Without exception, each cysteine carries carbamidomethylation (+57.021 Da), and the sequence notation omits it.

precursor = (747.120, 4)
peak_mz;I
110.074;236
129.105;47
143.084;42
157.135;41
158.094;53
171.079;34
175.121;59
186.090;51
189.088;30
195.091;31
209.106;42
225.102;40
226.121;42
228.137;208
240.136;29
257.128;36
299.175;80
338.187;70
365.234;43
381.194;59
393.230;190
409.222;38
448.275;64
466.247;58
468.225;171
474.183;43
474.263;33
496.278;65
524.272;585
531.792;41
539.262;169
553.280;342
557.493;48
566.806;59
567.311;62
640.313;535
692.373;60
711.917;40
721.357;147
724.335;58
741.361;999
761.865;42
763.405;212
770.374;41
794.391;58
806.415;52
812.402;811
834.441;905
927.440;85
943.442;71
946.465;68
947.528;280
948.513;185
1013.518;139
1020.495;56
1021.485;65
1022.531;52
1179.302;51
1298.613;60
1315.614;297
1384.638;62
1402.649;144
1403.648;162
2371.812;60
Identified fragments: 110.074 (imm. H); 143.084 (internal AA); 157.135 (a2); 158.094 (y1-NH3); 171.079 (internal ST-H2O); 175.121 (y1); 186.090 (internal NA); 189.088 (internal ST); 209.106 (internal AH); 225.102 (internal HS); 228.137 (internal LN); 240.136 (internal PAA); 257.128 (internal NAA); 299.175 (internal ALN); 338.187 (y2); 365.234 (a4); 381.194 (internal GSVH); 393.230 (b4); 466.247 (y3); 474.263 (b10^2); 496.278 (a5); 524.272 (b5); 553.280 (y4); 566.806 (b12^2); 567.311 (b12^2 M+1); 640.313 (y5); 724.335 (y6-NH3); 741.361 (y6); 763.405 (b8); 794.391 (y7-H2O); 812.402 (y7); 834.441 (b9); 927.440 (y18^2); 943.442 (y8); 947.528 (b10); 1315.614 (y12); 1384.638 (y13-H2O); 1402.649 (y13); 1403.648 (y13 M+1)
Sequence: LAAHMPAAALNAAGSVHSPSTSMATSSQYR
Confidence in the match: 99%
Theoretical neutral mass: 2984.4233 Da
Protein match: Cyclin-dependent kinase 2-associated protein 1 (CDK2AP1, O14519)
Residues: 7-36
Stretches of unproven order: L1-H4, P6-A8, N11-A12, A13-H17, P19-S22

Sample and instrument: The sample was taken from Homo sapiens. Acquired with HCD fragmentation.